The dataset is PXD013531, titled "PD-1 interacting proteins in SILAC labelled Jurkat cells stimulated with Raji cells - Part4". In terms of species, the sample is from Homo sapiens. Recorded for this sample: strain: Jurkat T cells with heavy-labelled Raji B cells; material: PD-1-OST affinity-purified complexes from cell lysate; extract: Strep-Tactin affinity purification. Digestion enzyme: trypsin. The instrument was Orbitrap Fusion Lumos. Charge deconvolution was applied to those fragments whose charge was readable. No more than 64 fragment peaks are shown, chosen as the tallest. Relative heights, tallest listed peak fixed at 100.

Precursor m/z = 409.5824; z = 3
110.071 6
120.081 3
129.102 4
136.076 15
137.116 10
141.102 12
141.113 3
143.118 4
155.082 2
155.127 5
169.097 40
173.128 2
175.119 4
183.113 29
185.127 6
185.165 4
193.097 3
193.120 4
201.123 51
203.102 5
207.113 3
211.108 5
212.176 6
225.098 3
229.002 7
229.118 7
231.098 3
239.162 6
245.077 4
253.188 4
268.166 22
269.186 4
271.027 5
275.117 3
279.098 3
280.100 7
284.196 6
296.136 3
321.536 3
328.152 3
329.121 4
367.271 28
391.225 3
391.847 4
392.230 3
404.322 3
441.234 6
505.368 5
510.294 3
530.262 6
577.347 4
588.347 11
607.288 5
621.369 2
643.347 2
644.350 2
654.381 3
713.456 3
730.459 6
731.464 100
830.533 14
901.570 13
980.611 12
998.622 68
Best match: EVPAVPETLK[+8.0142]K[+8.0142]
Chance of being right: 0.99
Alternatives: n/a
Modifications: a heavy SILAC label on K10 and a heavy SILAC label on K11
Elemental formula: C43[13C]12H95N9[15N]4O17
Share of listed intensity explained: 63%
Cleavages seen: 7 of 10
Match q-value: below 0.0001
Neutral mass: 1225.725 Da
Residues whose order the peaks leave open: E1-V2, P6-E7, L9-K10
Matched peaks: 155.127 -> y1, 404.322 -> y3, 505.368 -> y4, 253.188 -> y4++, 731.464 -> y6, 830.533 -> y7, 901.570 -> y8, 998.622 -> y9, 229.118 -> b2, 137.116 -> y1-H2O, 713.456 -> y6-H2O, 980.611 -> y9-H2O, 211.108 -> b2-H2O, 201.123 -> a2, 141.102 -> int(PA-CO), 169.097 -> int(PA), 203.102 -> int(ET-CO), 231.098 -> int(ET), 268.166 -> int(VPA), 328.152 -> int(PET), 441.234 -> int(PETL), 577.347 -> int(PETLK[+8.0142])